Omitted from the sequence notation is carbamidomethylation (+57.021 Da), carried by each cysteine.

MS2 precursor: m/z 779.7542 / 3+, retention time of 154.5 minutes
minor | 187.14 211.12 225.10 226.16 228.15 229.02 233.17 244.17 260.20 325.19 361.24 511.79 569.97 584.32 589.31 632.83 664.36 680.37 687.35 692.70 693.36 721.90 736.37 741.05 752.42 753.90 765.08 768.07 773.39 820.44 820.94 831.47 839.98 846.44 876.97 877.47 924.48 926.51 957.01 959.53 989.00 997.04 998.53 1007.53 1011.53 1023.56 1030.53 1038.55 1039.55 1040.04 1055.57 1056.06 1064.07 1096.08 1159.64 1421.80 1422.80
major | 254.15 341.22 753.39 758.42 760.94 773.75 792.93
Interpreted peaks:
y(2) +LK: 260.20
y(3) +T: 361.24
y(7): 831.47
y(13)^2: 792.93
y(18)^2: 1055.57
b(2) +AR: 228.15
b(7): 753.39
b(9)^2 +LR: 511.79
b(10) +H: 1159.64
b(12)^2 +SL: 680.37
b(13)^2 +M[+15.9949]: 753.90
b(16)^2 +PML: 924.48
b(17)^2 +E: 989.00
b(18)^2 +T: 1039.55
b(19)^2 +L: 1096.08
y(13)-CH4SO^2: 760.94
y(17)-NH3^2: 998.53
b(2)-NH3: 211.12
b(7)-NH3: 736.37
b(18)-H2O^2: 1030.53
precursor-CH4SO^3: 758.42
precursor-H2O^3: 773.75
Best candidate: ARPALEDLRHSLM[+15.9949]PMLETLK
Conf.: almost certain, 99%
Modifications: oxidation on M13; Formula: C101H173N29O30S2; Theoretical neutral mass: 2336.2345 Da; Precursor error: +2.7 ppm; Bonds covered: 10 of 19; From protein: Apolipoprotein A-I (Apoa1, Q00623); Taxon: Mus musculus; Precursor neutral mass: 2336.241 Da; Order not fixed by the main ion series: A1-R2, P3-D7, L8-R9, S11-L12, P14-L16

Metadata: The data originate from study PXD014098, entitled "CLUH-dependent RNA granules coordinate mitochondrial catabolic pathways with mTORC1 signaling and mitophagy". Taxon: Mus musculus. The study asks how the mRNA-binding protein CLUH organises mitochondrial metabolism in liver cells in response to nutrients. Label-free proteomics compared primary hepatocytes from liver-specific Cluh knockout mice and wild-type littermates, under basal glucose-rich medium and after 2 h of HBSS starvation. Conditions of this sample: material: primary hepatocytes; genotype: liver-specific Cluh knockout. Protein digestion was performed with trypsin. Fragment spectra were generated by HCD and measured on Q Exactive.